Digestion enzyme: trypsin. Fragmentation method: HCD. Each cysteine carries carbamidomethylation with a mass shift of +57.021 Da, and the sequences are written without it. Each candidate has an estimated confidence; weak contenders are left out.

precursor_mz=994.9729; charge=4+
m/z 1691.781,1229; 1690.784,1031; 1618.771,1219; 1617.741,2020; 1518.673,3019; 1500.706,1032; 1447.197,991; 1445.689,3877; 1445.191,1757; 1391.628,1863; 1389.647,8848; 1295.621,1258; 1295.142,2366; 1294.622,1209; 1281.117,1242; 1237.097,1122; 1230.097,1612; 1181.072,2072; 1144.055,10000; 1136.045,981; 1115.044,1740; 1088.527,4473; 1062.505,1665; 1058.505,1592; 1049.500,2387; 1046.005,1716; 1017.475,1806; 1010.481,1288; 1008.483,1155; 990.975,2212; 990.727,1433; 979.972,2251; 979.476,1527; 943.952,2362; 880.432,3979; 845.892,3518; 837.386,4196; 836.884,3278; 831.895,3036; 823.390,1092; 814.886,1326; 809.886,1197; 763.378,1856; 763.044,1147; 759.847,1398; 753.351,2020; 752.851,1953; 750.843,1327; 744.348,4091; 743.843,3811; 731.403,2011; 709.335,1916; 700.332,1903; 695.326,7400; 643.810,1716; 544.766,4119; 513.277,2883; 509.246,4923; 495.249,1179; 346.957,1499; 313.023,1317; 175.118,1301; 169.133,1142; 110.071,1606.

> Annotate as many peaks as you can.
175.118 is y1 | 731.403 is y6 | 1062.505 is y9 | 1389.647 is y12 | 695.326 is y12^2 | 759.847 is y13^2 | 1617.741 is y14 | 1010.481 is y18^2 | 1046.005 is y19^2 | 1144.055 is y21^2 | 763.044 is y21^3 | 1237.097 is y22^2 | 1445.191 is y26^2 | 513.277 is b4 | 880.432 is b7 | 509.246 is b8^2 | 1088.527 is b9 | 544.766 is b9^2 | 643.810 is b11^2 | 709.335 is b12^2 | 752.851 is b13^2 | 1690.784 is b14 | 845.892 is b14^2 | 943.952 is b16^2 | 979.476 is b17^2 | 1058.505 is b19^2 | 1115.044 is b20^2 | 1230.097 is b22^2 | 1294.622 is b23^2 | 750.843 is y13-18^2 | 700.332 is b12-18^2 | 743.843 is b13-18^2 | 836.884 is b14-18^2 | 837.386 is b14-17^2 | 1049.500 is b19-18^2 | 990.727 is precursor-17^4 | 110.071 is imm H | 744.348 is b13-18^2 isotope | 753.351 is b13^2 isotope | 763.378 is y21^3 isotope | 979.972 is b17^2 isotope | 990.975 is precursor-17^4 isotope | 1445.689 is y26^2 isotope | 1691.781 is b14 isotope

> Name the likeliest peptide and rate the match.
RLQDYGFHAPTMSWPVAGTLMVEPTESEDKAELDR (confidence 0.99)

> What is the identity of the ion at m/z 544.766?
That's b9^2 at m/z 544.766, in other words the first 9 residues (RLQDYGFHA), charge 2+.

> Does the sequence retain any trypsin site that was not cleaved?
Missed cleavage count: 2; located after R1 and K30.

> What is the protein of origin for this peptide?
Glycine dehydrogenase (decarboxylating), mitochondrial (GLDC, P23378), residues 884 to 918.